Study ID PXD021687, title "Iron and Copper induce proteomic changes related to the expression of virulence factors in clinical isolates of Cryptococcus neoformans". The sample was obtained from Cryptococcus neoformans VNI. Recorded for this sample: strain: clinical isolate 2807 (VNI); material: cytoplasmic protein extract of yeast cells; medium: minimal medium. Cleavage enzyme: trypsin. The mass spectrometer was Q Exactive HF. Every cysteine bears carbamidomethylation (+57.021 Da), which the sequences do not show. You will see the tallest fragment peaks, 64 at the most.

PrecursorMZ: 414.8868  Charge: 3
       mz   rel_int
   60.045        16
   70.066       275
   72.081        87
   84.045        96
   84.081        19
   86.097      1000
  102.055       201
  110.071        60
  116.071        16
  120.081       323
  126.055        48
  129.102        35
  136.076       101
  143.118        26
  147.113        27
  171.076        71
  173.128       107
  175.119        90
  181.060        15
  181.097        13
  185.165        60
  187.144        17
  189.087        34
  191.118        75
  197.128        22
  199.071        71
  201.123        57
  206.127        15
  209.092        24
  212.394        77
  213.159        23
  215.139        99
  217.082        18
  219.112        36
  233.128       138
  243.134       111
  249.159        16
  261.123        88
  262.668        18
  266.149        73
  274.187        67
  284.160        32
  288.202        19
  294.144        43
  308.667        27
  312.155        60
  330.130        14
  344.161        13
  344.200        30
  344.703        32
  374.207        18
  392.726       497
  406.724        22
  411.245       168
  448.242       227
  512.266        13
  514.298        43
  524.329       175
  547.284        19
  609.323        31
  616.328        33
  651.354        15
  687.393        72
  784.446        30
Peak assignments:
mz,ion
60.045,Imm-S
70.066,Imm-P
72.081,Imm-V
84.045,Imm-E-H2O
86.097,Imm-L/I
102.055,a1
110.071,Imm-H
136.076,Imm-Y
173.128,internal SL-CO
175.119,y1
189.087,a2
199.071,b2-H2O
201.123,internal SL
206.127,y3^2
215.139,internal LE-CO
217.082,b2
233.128,internal PY-CO
243.134,internal LE
261.123,internal PY
262.668,y4^2
274.187,y2
312.155,b3-H2O
344.200,y5^2
374.207,internal PYL
392.726,y6^2
411.245,y3
448.242,y7-H2O^2
524.329,y4
687.393,y5
784.446,y6
Shortlist:
#1 ESLEPYLHVR (0.99)
Elemental formula: C56H87N15O17 | Calculated mass: 1241.6404 Da | Precursor error: -1.5 ppm | Backbone bonds with an ion: 7 of 9 | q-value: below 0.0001 | Source protein: Oxysterol-binding protein (CNAG_04151, J9VU20) | Protein positions: 795-804 | Taxon: Cryptococcus neoformans